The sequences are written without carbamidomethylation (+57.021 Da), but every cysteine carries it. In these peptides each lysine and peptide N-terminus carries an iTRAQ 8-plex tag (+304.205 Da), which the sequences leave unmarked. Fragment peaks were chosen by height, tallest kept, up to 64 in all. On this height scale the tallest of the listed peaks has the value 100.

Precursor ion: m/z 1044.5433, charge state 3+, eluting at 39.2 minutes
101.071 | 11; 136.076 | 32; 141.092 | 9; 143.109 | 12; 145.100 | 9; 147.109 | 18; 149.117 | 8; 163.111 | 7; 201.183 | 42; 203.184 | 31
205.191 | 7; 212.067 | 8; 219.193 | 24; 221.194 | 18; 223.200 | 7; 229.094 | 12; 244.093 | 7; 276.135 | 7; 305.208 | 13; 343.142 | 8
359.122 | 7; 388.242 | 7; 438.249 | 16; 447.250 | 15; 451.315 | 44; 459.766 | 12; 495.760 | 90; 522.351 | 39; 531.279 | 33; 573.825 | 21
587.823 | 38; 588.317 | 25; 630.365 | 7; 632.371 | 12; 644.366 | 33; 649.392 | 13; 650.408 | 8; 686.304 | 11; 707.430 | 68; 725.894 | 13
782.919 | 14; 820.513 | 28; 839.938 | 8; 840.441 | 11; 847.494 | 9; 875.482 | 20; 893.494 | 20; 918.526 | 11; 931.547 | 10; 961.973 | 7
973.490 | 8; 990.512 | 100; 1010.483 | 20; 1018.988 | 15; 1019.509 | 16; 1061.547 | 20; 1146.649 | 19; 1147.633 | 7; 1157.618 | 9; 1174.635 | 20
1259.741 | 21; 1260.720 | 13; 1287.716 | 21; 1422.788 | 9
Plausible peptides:
* TSRPEN[Deamidated]AIIYNNNEDFQIGQAK (confident, 99%)
Matched intensity: 64%
Backbone bonds with an ion: 15 of 21
Species: Capra hircus
Order not fixed by the main ion series: T1-R3, P4-E5, N13-D15, F16-Q17
Ion assignments: imm(Q) (101.071) | imm(Y) (136.076) | internal NN (229.094) | internal NE (244.093) | internal FQ (276.135) | b5²⁺ (438.249) | y1 (451.315) | b6²⁺ (495.760) | y2 (522.351) | b7²⁺ (531.279) | b8²⁺ (587.823) | b3-NH3 (632.371) | b9²⁺ (644.366) | b3 (649.392) | y3 (650.408) | y4 (707.430) | b10²⁺ (725.894) | b11²⁺ (782.919) | y5 (820.513) | b12²⁺ (839.938) | b12²⁺+i (840.441) | a5 (847.494) | b5 (875.482) | y6-NH3 (931.547) | b6-NH3 (973.490) | b6 (990.512) | b15-NH3²⁺ (1010.483) | b15²⁺ (1018.988) | b7 (1061.547) | b8-NH3 (1157.618) | b8 (1174.635) | b9 (1287.716)

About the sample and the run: Species sampled: Capra hircus. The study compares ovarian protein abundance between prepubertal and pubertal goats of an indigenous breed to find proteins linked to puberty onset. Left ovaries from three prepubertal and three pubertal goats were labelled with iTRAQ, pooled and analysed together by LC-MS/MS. Peptides were generated by digestion with trypsin. Data were collected on Q Exactive HF.